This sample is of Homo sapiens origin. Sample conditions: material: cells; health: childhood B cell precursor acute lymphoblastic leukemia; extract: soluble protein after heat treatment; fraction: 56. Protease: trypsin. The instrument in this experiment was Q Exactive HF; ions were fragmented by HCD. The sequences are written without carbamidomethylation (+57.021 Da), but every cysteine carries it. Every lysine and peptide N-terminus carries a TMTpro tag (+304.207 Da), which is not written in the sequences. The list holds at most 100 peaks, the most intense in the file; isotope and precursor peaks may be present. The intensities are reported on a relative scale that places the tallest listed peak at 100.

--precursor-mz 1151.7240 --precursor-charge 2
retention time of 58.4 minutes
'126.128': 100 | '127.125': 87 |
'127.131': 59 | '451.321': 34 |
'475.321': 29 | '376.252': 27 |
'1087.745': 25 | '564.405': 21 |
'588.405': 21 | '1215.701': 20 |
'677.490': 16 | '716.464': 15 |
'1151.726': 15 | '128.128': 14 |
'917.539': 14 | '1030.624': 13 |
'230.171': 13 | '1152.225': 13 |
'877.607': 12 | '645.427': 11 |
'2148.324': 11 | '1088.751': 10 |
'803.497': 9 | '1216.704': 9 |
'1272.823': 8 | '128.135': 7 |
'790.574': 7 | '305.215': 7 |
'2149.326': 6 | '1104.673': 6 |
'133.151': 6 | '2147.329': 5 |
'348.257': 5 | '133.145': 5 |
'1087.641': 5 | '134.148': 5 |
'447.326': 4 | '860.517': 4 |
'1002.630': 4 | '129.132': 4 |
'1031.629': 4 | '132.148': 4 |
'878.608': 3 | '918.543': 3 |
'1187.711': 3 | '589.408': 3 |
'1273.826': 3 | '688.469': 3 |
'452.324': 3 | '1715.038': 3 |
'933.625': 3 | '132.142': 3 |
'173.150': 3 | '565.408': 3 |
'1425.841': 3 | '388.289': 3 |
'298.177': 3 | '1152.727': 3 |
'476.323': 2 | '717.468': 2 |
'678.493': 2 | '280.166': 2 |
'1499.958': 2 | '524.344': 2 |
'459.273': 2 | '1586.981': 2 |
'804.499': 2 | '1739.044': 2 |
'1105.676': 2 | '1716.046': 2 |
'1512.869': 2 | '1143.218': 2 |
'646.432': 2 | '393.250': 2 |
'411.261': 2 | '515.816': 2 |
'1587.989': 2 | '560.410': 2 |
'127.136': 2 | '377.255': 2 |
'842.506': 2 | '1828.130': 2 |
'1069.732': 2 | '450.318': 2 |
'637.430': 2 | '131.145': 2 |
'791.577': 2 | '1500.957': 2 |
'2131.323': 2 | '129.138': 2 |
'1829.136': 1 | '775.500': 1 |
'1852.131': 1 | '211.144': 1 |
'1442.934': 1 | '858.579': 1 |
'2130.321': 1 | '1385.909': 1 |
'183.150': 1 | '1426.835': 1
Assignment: AVLGASGGIGQPLSLLLK (0.99)
Modified residues: only the fixed ones | Monoisotopic mass: 2301.4281 Da | Error: +2.3 ppm | Intensity explained: 92% | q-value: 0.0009 | Source protein: Malate dehydrogenase, mitochondrial (MDH2, P40926) | Specificity: one end was not made by the enzyme
Peak assignments: 126.128 = reporter; 127.125 = reporter; 127.131 = reporter; 451.321 = y1; 475.321 = b2; 376.252 = b1; 1087.745 = y7; 564.405 = y2; 588.405 = b3; 1215.701 = b11; 677.490 = y3; 716.464 = b5; 1151.726 = p^2+; 128.128 = reporter; 917.539 = b8; 1030.624 = b9; 1152.225 = p^2+ isotope; 877.607 = y5; 645.427 = b4; 1088.751 = y7 isotope; 803.497 = b6; 1216.704 = b11 isotope; 1272.823 = y9; 128.135 = reporter; 790.574 = y4; 305.215 = whole tag; 133.151 = reporter; 348.257 = a1; 133.145 = reporter; 1087.641 = b10; 134.148 = reporter; 447.326 = a2; 860.517 = b7; 1002.630 = a9; 129.132 = reporter; 1031.629 = b9 isotope; 132.148 = reporter; 878.608 = y5 isotope; 918.543 = b8 isotope; 1187.711 = a11; 589.408 = b3 isotope; 1273.826 = y9 isotope; 688.469 = a5; 452.324 = y1 isotope; 1715.038 = y15; 132.142 = reporter; 565.408 = y2 isotope; 1425.841 = b13; 298.177 = int. PLS; 1152.727 = p^2+ 2nd isotope; 476.323 = b2 isotope; 717.468 = b5 isotope; 678.493 = y3 isotope; 280.166 = int. PLS-H2O; 1499.958 = y12; 524.344 = int. PLSLL; 1586.981 = y13; 804.499 = b6 isotope; 1739.044 = b16; 1716.046 = y15 isotope; 1512.869 = b14; 1143.218 = p-NH3^2+; 646.432 = b4 isotope; 411.261 = int. PLSL; 1587.989 = y13 isotope; 560.410 = a3; 127.136 = reporter; 377.255 = b1 isotope; 842.506 = b7-H2O; 1828.130 = y16; 1069.732 = y7-H2O; 637.430 = int. PLSLLL; 131.145 = reporter; 791.577 = y4 isotope; 1500.957 = y12 isotope; 129.138 = reporter; 1829.136 = y16 isotope; 775.500 = a6; 1852.131 = b17; 211.144 = int. PL; 1442.934 = y11; 1385.909 = y10; 183.150 = int. PL-CO; 1426.835 = b13 isotope